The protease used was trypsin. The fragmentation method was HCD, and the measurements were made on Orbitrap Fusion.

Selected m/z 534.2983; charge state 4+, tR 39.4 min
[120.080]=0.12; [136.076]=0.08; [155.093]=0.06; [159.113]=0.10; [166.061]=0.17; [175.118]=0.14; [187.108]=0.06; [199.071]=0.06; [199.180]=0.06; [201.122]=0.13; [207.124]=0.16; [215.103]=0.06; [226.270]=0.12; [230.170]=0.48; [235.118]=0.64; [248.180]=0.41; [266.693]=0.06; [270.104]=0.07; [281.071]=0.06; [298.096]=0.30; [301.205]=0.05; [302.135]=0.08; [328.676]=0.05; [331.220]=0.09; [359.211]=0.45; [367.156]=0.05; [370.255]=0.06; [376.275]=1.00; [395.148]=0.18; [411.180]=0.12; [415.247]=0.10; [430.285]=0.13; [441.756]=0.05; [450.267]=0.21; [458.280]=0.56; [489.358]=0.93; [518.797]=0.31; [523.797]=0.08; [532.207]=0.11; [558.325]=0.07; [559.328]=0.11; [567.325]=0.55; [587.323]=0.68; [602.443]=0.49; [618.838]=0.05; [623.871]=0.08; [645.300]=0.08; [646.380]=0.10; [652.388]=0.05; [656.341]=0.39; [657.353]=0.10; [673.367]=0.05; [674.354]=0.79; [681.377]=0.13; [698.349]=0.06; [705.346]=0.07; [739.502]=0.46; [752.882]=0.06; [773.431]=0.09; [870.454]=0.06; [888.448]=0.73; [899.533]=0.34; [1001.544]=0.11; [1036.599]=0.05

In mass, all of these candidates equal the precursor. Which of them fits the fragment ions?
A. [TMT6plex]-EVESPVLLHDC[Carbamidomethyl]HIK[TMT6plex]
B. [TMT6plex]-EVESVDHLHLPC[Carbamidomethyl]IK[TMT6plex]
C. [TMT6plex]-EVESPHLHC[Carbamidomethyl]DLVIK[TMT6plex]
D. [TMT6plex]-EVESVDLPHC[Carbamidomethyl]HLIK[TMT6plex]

It is D, [TMT6plex]-EVESVDLPHC[Carbamidomethyl]HLIK[TMT6plex]. How many b and y ions match? 6 for A, 10 for B, 6 for C and 18 for D.

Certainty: 0.99
Ion assignments:
  376.275 y1
  489.358 y2
  602.443 y3
  739.502 y4
  370.255 y4(2+)
  899.533 y5
  450.267 y5(2+)
  1036.599 y6
  518.797 y6(2+)
  567.325 y7(2+)
  623.871 y8(2+)
  681.377 y9(2+)
  359.211 b1
  458.280 b2
  587.323 b3
  674.354 b4
  888.448 b6
  1001.544 b7
  441.756 y5-NH3(2+)
  656.341 b4-H2O
  331.220 a1
  430.285 a2
  559.328 a3
  159.113 int. SV-CO
  187.108 int. SV
  207.124 int. PH-CO
  215.103 int. VD
  235.118 int. PH
  270.104 int. HC[Carbamidomethyl]-CO
  298.096 int. HC[Carbamidomethyl]
  302.135 int. SVD
  395.148 int. PHC[Carbamidomethyl]
  411.180 int. C[Carbamidomethyl]HL
  532.207 int. PHC[Carbamidomethyl]H
  230.170 cleaved tag